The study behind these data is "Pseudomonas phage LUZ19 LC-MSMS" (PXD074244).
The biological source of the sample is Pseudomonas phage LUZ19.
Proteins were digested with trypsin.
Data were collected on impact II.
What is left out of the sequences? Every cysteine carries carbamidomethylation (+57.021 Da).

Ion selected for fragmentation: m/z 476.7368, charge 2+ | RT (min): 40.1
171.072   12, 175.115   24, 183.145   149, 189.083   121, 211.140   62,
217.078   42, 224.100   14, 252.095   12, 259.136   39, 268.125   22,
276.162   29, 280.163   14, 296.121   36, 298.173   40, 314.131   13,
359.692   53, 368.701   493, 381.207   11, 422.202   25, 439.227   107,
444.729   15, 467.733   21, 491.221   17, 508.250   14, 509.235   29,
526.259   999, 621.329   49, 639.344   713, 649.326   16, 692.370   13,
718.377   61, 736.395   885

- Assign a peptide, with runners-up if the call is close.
  DTPLSYTR
Confidence: 0.99
Alternatives: none found

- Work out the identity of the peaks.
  [(175.12, "y1+"), (189.08, "a2+"), (217.08, "b2+"), (259.14, "y2-NH3+"), (276.16, "y2+"), (280.16, "internal PLS-H2O"), (296.12, "b3-H2O+"), (298.17, "internal PLS"), (314.13, "b3+"), (359.69, "y6-H2O++"), (368.70, "y6++"), (422.20, "y3-NH3+"), (439.23, "y3+"), (467.73, "prec-H2O++"), (508.25, "y4-H2O+"), (509.24, "y4-NH3+"), (526.26, "y4+"), (621.33, "y5-H2O+"), (639.34, "y5+"), (718.38, "y6-H2O+"), (736.40, "y6+")]

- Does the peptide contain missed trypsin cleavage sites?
  Missed sites: 0.

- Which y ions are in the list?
  y1, y2, y3, y4, y5 and y6.

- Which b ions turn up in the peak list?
  b2 and b3.

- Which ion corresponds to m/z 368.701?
  m/z 368.701 corresponds to y6++, i.e. the last 6 residues (PLSYTR), charge 2+.